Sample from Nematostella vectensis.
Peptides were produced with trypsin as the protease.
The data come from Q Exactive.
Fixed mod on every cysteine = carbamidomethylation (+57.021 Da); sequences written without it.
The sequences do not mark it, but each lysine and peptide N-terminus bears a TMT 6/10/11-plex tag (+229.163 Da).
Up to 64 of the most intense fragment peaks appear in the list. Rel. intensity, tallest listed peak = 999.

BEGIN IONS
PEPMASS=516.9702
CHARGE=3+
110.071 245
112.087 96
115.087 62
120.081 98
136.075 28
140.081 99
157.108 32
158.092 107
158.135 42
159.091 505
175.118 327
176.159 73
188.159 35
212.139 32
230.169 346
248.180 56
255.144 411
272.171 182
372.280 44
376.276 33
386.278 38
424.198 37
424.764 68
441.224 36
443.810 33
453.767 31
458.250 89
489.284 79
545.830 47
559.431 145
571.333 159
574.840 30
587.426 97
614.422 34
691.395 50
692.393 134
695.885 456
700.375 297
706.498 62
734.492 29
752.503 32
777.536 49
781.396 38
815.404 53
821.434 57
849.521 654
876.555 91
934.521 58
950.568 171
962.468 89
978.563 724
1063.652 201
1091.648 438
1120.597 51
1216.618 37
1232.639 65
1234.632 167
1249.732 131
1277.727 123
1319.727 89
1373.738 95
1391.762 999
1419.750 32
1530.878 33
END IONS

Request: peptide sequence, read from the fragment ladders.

The precursor ion at m/z 516.9702 carries charge 3+, so its neutral mass is 1547.889 Da.

y ladder (C-terminus first), start = water + proton (19.018):
y1 175.118: +156.100 = R
y2 272.171: +97.053 = P
y3 458.250: +186.079 = W
y4 571.333: +113.083 = L/I
y5 700.375: +129.042 = E
y6 815.404: +115.029 = D
y7 962.468: +147.064 = F
Taking the last y ion from MH+ leaves 586.43 = K(+229.16) with the terminal +229.16

Here is the b series, read from the N-terminus and starting from a proton (1.007):
b1 587.426: +586.419 = K(+229.16) with the terminal +229.16
b2 734.492: +147.066 = F
b3 849.521: +115.029 = D
b4 978.563: +129.042 = E
b5 1091.648: +113.085 = L/I
b6 1277.727: +186.079 = W
From the final b ion to the full peptide (MH+, water subtracted): 253.16 = maybe P + R; order not shown

Result: KFDEIWPR, 1547.887 Da (calculated). The mass differences alone cannot distinguish L from I.

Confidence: 99%
Interpreted peaks:
- 112.09: immonium R-NH3
- 120.08: immonium F
- 157.11: y1-H2O
- 158.09: y1-NH3
- 159.09: immonium W
- 175.12: y1
- 230.17: tag ion
- 255.14: y2-NH3
- 272.17: y2
- 441.22: y3-NH3
- 458.25: y3
- 559.43: a1
- 571.33: y4
- 587.43: b1
- 700.38: y5
- 706.50: a2
- 734.49: b2
- 815.40: y6
- 849.52: b3
- 950.57: a4
- 962.47: y7
- 978.56: b4
- 1063.65: a5
- 1091.65: b5
- 1249.73: a6
- 1277.73: b6